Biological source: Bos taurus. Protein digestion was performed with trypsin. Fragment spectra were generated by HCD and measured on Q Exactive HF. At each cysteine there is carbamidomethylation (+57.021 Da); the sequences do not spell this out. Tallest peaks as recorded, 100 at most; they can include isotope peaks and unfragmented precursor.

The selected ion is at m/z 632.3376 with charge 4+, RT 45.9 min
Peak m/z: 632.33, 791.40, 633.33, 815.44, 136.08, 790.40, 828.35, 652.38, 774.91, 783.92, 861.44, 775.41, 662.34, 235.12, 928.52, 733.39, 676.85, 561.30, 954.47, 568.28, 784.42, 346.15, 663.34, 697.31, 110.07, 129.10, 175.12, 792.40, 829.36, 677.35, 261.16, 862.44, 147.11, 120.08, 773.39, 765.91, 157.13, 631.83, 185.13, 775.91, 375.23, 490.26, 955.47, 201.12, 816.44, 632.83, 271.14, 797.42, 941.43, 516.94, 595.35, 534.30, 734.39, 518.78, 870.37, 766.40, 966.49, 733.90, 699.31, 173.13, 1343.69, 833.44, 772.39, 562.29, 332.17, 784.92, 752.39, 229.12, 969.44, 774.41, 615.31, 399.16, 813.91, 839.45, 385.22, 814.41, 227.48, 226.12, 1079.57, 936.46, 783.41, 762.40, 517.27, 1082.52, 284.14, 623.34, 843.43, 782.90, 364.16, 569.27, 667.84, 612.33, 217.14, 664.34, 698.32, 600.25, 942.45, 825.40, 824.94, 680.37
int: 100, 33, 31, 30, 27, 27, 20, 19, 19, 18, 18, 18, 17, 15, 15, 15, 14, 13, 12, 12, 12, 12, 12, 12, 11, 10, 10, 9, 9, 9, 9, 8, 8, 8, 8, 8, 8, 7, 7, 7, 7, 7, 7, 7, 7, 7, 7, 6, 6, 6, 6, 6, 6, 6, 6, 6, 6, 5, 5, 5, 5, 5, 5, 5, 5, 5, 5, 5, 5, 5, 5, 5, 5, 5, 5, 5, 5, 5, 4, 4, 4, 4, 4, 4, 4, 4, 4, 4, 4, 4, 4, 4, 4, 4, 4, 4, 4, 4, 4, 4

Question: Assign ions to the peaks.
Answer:
175.12: y1
375.23: y3
490.26: y4
561.30: y5
662.34: y6
733.39: y7
790.40: y8
861.44: y9
235.12: b2
364.16: b3
612.33: b11++
676.85: b12++
783.92: b14++
833.44: b15++
772.39: y8-H2O
843.43: y9-H2O
1343.69: y14-NH3
346.15: b3-H2O
825.40: b7-H2O
667.84: b12-H2O++
774.91: b14-H2O++
110.07: H immonium
663.34: y6 iso1
664.34: y6 iso2
677.35: b12++ iso1
734.39: y7 iso1
775.41: b14-H2O++ iso1
775.91: b14-H2O++ iso2
784.42: b14++ iso1
784.92: b14++ iso2
862.44: y9 iso1

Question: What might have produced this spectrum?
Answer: HPEPPERPLLGELTVAGATADSLR
Confidence in the match: 0.99
Likely interfering peptide: VGNPWDSNVLYGPLHTK, charge 3, m/z 632.99; its peaks: y1 147.11, b3 271.14, y3 385.22, y5 595.35, y6 652.38, y7 815.44, b8 870.37, y8 928.52, b9 969.44, b10 1082.52